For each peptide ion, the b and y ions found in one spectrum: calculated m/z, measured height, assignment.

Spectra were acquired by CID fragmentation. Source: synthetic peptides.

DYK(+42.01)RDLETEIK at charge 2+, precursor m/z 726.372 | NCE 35
260.197 18 y_2
389.239 2 y_3
449.203 4 b_3
481.733 2 b_7(2+)
490.287 22 y_4
532.256 4 b_8(2+)
587.327 15 y_9(2+)
596.778 6 b_9(2+)
605.304 8 b_4
619.330 4 y_5
653.320 2 b_10(2+)
668.859 100 y_10(2+)
720.331 15 b_5
732.414 6 y_6
833.415 8 b_6
847.441 9 y_7
962.458 41 b_7
1003.542 3 y_8
1063.505 9 b_8
1173.647 1 y_9
1192.548 83 b_9
1305.632 38 b_10

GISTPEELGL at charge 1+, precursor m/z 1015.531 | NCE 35
431.250 1 y_4
585.288 3 b_6
657.345 100 y_6
714.330 13 b_7
758.393 22 y_7
827.415 58 b_8
845.425 26 y_8
884.436 39 b_9

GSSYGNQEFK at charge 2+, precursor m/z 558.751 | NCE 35
294.181 20 y_2
395.156 7 b_4
423.224 11 y_3
443.209 16 y_7(2+)
452.178 4 b_5
486.725 86 y_8(2+)
530.241 4 y_9(2+)
551.282 7 y_4
665.325 21 y_5
694.279 4 b_7
722.347 100 y_6
823.322 7 b_8
885.410 30 y_7
970.390 12 b_9
972.442 11 y_8

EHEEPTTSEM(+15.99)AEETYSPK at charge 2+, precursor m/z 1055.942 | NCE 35
494.261 2 y_4
525.194 27 b_4
536.237 5 y_9(2+)
594.230 3 b_10(2+)
595.309 12 y_5
694.798 2 y_12(2+)
723.294 5 b_6
724.351 15 y_6
758.791 3 b_13(2+)
793.848 3 y_14(2+)
824.342 3 b_7
853.394 7 y_7
858.369 7 y_15(2+)
890.846 3 b_15(2+)
911.374 3 b_8
924.431 14 y_8
982.889 12 b_17(2+)
991.420 76 y_17(2+)
1040.417 3 b_9
1071.466 7 y_9
1187.452 5 b_10
1200.509 14 y_10
1287.541 25 y_11
1387.532 7 b_12
1388.589 22 y_12
1586.689 100 y_14
1617.622 3 b_14
1715.732 3 y_15
1844.774 8 y_16

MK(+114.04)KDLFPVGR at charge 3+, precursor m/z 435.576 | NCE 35
175.119 1 y_1
214.634 38 y_4(2+)
232.140 6 y_2
288.169 8 y_5(2+)
309.157 1 b_4(2+)
331.209 11 y_3
365.699 7 b_5(2+)
374.186 6 b_2
428.262 100 y_4
466.272 3 y_8(2+)
487.760 4 b_7(2+)
502.281 2 b_3
537.294 2 b_8(2+)
575.330 6 y_5
587.341 4 y_9(2+)
617.308 3 b_4
730.392 5 b_5
877.460 11 b_6

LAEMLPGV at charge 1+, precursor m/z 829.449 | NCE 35
272.160 5 y_3
314.171 4 b_3
385.245 3 y_4
445.212 20 b_4
516.285 2 y_5
558.296 100 b_5
655.348 5 b_6
712.370 6 b_7

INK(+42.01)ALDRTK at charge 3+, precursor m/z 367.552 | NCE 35
202.634 3 y_3(2+)
228.134 4 b_2
260.148 1 y_4(2+)
316.690 2 y_5(2+)
352.208 11 y_6(2+)
398.240 2 b_3
404.262 2 y_3
437.261 42 y_7(2+)
469.277 2 b_4
494.283 100 y_8(2+)
519.289 2 y_4
632.373 1 y_5
703.410 1 y_6

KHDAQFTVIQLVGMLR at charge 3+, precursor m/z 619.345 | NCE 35
288.203 6 y_2
344.712 2 y_6(2+)
364.180 1 b_6(2+)
408.742 2 y_7(2+)
414.704 4 b_7(2+)
419.243 11 y_3
452.225 2 b_4
464.238 15 b_8(2+)
465.284 10 y_8(2+)
476.265 59 y_4
514.818 3 y_9(2+)
520.780 29 b_9(2+)
565.342 4 y_10(2+)
575.333 52 y_5
580.284 6 b_5
584.809 50 b_10(2+)
638.876 1 y_11(2+)
641.351 84 b_11(2+)
688.417 27 y_6
690.885 100 b_12(2+)
702.905 3 y_12(2+)
719.396 23 b_13(2+)
727.352 3 b_6
738.424 2 y_13(2+)
784.916 16 b_14(2+)
816.476 25 y_7
828.400 8 b_7
841.458 13 b_15(2+)
864.467 13 y_15(2+)
927.468 9 b_8
929.560 9 y_8
1028.629 2 y_9
1040.552 4 b_9
1168.611 1 b_10

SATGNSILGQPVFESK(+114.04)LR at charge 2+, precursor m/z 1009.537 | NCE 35
530.341 3 y_3
617.373 10 y_4
631.305 2 b_7
744.389 3 b_8
746.416 9 y_5
794.446 2 y_13(2+)
801.410 2 b_9
879.979 6 y_15(2+)
893.484 22 y_6
922.481 1 b_17(2+)
929.469 11 b_10
930.502 11 y_16(2+)
966.021 2 y_17(2+)
992.552 4 y_7
1089.605 100 y_8
1125.590 3 b_12
1217.664 12 y_9
1272.658 2 b_13
1274.685 53 y_10
1387.769 31 y_11
1401.701 2 b_14
1500.853 5 y_12
1587.885 4 y_13
1843.955 2 b_17